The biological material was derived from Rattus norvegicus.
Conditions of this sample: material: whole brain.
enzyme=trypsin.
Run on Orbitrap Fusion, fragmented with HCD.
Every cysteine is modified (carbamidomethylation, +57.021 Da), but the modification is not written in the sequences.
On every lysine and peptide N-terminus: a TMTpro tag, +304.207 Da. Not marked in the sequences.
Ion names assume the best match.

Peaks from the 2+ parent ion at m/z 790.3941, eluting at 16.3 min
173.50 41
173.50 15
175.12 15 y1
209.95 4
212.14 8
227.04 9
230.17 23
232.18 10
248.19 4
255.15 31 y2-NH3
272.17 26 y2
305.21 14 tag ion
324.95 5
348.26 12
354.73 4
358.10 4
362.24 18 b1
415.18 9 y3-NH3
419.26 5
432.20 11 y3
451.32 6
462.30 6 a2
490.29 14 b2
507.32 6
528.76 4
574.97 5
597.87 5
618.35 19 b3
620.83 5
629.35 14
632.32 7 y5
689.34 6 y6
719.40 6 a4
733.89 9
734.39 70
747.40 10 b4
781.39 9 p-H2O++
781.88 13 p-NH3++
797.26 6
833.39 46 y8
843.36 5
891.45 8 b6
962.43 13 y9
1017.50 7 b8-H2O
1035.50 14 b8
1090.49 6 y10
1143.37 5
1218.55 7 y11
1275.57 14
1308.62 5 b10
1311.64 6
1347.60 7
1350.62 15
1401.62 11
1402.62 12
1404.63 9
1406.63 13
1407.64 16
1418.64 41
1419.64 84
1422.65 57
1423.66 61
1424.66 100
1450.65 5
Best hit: GQQEGSGSLCPR
Confidence: secure, 99%
Chemical formula: C57[13C]7H107N19[15N]2O23S; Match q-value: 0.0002; Organism: Rattus norvegicus; Observed mass: 1578.774 Da; Order not shown by the fragments: G5-S6